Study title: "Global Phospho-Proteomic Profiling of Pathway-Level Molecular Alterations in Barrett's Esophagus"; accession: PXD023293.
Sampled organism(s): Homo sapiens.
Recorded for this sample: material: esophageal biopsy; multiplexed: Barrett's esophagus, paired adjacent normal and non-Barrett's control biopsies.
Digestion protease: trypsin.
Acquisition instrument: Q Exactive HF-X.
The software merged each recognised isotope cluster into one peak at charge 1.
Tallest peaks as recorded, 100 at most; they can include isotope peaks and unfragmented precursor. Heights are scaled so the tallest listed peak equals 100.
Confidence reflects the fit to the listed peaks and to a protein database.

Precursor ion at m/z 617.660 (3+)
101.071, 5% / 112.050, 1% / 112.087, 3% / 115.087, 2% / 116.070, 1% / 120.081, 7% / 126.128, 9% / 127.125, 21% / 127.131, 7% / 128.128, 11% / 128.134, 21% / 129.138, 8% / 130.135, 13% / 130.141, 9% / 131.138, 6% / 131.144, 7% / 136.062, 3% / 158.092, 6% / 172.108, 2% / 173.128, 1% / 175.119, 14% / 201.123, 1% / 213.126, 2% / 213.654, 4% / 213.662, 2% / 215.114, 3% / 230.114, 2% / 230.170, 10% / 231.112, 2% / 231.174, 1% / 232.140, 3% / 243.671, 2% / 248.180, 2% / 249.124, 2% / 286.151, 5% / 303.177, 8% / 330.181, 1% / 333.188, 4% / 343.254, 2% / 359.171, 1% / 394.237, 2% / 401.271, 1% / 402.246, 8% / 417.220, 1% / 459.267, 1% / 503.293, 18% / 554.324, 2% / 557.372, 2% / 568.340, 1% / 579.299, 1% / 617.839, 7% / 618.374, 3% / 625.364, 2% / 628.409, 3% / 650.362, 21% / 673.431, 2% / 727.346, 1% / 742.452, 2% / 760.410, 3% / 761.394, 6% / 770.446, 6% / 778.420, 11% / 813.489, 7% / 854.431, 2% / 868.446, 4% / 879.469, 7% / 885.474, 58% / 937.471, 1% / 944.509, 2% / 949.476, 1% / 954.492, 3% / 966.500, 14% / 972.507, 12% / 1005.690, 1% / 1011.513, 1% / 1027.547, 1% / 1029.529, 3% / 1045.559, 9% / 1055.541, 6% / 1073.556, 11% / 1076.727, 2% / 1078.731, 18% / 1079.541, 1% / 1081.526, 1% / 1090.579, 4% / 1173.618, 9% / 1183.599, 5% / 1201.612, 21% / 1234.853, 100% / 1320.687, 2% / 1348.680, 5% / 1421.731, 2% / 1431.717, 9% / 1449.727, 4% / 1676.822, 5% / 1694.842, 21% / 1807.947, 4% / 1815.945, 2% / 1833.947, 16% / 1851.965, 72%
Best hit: [TMT6plex]-GR[Methyl]GAANDSTQFTVAGR
Estimated confidence: 0.85
Calculated mass: 1849.9598 Da
Source protein: Supervillin (SVIL, O95425)
Protein positions: 1202-1217
Precursor neutral mass: 1849.958 Da
Ions assigned:
| m/z | ion |
|---|---|
| 101.071 | imm. Q |
| 112.087 | imm. R-NH3 |
| 120.081 | imm. F |
| 126.128 | reporter ion |
| 127.125 | reporter ion |
| 127.131 | reporter ion |
| 128.128 | reporter ion |
| 128.134 | reporter ion |
| 129.138 | reporter ion |
| 130.135 | reporter ion |
| 130.141 | reporter ion |
| 131.138 | reporter ion |
| 131.144 | reporter ion |
| 158.092 | y1-NH3 |
| 173.128 | int. TV-CO |
| 175.119 | y1 |
| 201.123 | int. TV |
| 215.114 | y2-NH3 |
| 230.114 | int. TQ |
| 230.170 | cleaved tag |
| 231.112 | int. FT-H2O |
| 231.174 | cleaved tag 13C |
| 232.140 | y2 |
| 249.124 | int. FT |
| 286.151 | y3-NH3 |
| 303.177 | y3 |
| 402.246 | y4 |
| 503.293 | y5 |
| 568.340 | b4-NH3 |
| 650.362 | y6 |
| 742.452 | a6 |
| 760.410 | y7-H2O |
| 761.394 | y7-NH3 |
| 770.446 | b6 |
| 778.420 | y7 |
| 868.446 | b7-NH3 |
| 879.469 | y8 |
| 885.474 | b7 |
| 944.509 | a8 |
| 949.476 | y9-NH3 |
| 954.492 | b8-H2O |
| 966.500 | y9 |
| 972.507 | b8 |
| 1045.559 | a9 |
| 1055.541 | b9-H2O |
| 1073.556 | b9 |
| 1081.526 | y10 |
| 1173.618 | a10 |
| 1183.599 | b10-H2O |
| 1201.612 | b10 |
| 1320.687 | a11 |
| 1348.680 | b11 |
| 1421.731 | a12 |
| 1431.717 | b12-H2O |
| 1449.727 | b12 |